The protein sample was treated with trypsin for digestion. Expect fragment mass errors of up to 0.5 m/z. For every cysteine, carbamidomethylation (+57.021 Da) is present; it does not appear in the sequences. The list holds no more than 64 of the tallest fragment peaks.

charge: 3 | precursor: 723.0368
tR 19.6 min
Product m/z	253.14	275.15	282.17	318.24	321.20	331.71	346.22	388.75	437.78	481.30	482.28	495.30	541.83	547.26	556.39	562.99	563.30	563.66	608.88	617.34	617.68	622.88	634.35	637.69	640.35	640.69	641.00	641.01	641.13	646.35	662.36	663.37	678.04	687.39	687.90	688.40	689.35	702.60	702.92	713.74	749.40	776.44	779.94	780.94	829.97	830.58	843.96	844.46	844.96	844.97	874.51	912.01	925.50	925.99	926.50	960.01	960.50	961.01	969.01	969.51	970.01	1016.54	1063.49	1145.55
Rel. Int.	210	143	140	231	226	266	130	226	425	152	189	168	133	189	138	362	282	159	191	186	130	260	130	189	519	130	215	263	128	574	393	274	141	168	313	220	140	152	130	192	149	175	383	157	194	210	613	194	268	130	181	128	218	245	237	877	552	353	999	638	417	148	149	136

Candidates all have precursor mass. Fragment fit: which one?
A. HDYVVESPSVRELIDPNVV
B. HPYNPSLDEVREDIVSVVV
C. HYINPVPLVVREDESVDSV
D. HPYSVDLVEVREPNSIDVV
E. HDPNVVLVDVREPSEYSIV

Selected: E, HDPNVVLVDVREPSEYSIV.

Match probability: 99%
Fragment annotation: 969.01 (b17^2), 960.01 (b17-H2O^2), 843.96 (b15^2), 646.35 (b17^3), 437.78 (b8^2), 662.36 (b6), 563.30 (b5), 331.71 (b6^2), 622.88 (b11^2), 318.24 (y3), 925.50 (b16^2), 253.14 (b2), 874.51 (b8), 776.44 (y7-H2O), 495.30 (b9^2), 687.39 (b12^2), 481.30 (y4), 282.17 (b5^2)